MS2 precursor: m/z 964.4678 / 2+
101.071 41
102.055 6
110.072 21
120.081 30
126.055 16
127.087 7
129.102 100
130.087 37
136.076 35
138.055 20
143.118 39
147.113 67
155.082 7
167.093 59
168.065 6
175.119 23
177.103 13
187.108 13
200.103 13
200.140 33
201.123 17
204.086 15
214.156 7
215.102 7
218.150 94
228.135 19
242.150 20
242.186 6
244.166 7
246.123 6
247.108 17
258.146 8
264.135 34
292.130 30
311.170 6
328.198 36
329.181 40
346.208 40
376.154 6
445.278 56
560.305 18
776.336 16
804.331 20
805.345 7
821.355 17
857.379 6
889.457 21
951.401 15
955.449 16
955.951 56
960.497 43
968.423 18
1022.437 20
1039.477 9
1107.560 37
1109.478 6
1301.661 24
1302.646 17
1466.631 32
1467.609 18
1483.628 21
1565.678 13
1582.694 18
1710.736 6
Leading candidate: QYTSFH[+57.0215]FASLEDVQAK, 90%
Molecular formula: C87H126N22O28 | Calculated monoisotopic mass: 1926.9112 Da | Precursor error: +5.1 ppm | Share of listed intensity explained: 77% | Backbone bonds with an ion: 10 of 15 | Source protein: Serpin B3 (SERPINB3, P29508) | Measured neutral mass: 1926.921 Da | Order not fixed by the main ion series: Q1-Y2, T3-F5, S9-E11
Fragment annotation: 101.071 (a1) | 102.055 (imm E) | 110.072 (imm H) | 120.081 (imm F) | 129.102 (y1-H2O) | 130.087 (y1-NH3) | 136.076 (imm Y) | 147.113 (y1) | 187.108 (internal-DV-CO) | 200.103 (internal-QA) | 200.140 (y2-H2O) | 201.123 (y2-NH3) | 215.102 (internal-DV) | 218.150 (y2) | 228.135 (internal-VQ) | 264.135 (a2) | 292.130 (b2) | 328.198 (y3-H2O) | 329.181 (y3-NH3) | 346.208 (y3) | 376.154 (b3-NH3) | 445.278 (y4) | 560.305 (y5) | 804.331 (b6-NH3) | 821.355 (b6) | 889.457 (y8) | 951.401 (b7-NH3) | 955.449 (p-H2O++) | 955.951 (p-NH3++) | 960.497 (y9) | 968.423 (b7) | 1022.437 (b8-NH3) | 1039.477 (b8) | 1107.560 (y10) | 1109.478 (b9-NH3) | 1301.661 (y11) | 1466.631 (b12-NH3) | 1483.628 (b12) | 1565.678 (b13-NH3) | 1582.694 (b13)

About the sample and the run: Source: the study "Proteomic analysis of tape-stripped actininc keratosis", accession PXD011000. Sample origin: Homo sapiens. Conditions of this sample: material: skin stratum corneum (tape strip); clinical group: actinic keratosis lesion. Protease for the digest: trypsin. Acquisition details: instrument Q Exactive, fragmentation HCD.